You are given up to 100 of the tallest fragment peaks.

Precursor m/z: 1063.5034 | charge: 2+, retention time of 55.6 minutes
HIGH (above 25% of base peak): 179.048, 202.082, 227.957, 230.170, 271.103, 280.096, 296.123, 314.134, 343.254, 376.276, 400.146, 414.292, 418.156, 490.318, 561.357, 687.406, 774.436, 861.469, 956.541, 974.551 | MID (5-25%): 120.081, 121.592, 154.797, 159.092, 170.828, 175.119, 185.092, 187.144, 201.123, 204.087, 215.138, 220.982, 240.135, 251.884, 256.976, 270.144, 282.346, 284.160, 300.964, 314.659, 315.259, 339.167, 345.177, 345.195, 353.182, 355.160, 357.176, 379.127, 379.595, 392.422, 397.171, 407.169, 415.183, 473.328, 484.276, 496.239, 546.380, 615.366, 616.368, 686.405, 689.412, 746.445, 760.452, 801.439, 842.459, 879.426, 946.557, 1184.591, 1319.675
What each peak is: 376.276 [y1 +K(tmt)], 490.318 [y2 +N], 561.357 [y3 +A], 689.412 [y4 +Q], 760.452 [y5 +A], 974.551 [y7 +DV], 1319.675 [y10 +TDE], 418.156 [b4], 956.541 [y7-H2O], 400.146 [b4-H2O], 415.183 [EDVA internal], 120.081 [immonium F], 230.170 [intact tag]
First choice: (ac)-SSNSLFETDEDVAQANK(tmt) (confidence 0.99)
Monoisotopic mass: 2125.0014 Da
Precursor error: -4.3 ppm
Explained intensity: 32%
Backbone bonds with an ion: 8 of 16
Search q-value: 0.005
Residues whose order the peaks leave open: S1-S4, L5-E7, T8-E10, D11-V12

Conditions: Source organism: Drosophila melanogaster. The sample: material: embryos; time: 18-24 h after egg laying; extract: anti-HA immunoprecipitation; mixed conditions: BRWD3-HA IP and Oregon-R control IP, 3 replicates each. Proteins were subjected to digestion with trypsin. Peptides were fragmented with HCD and the spectra were recorded on Orbitrap Fusion.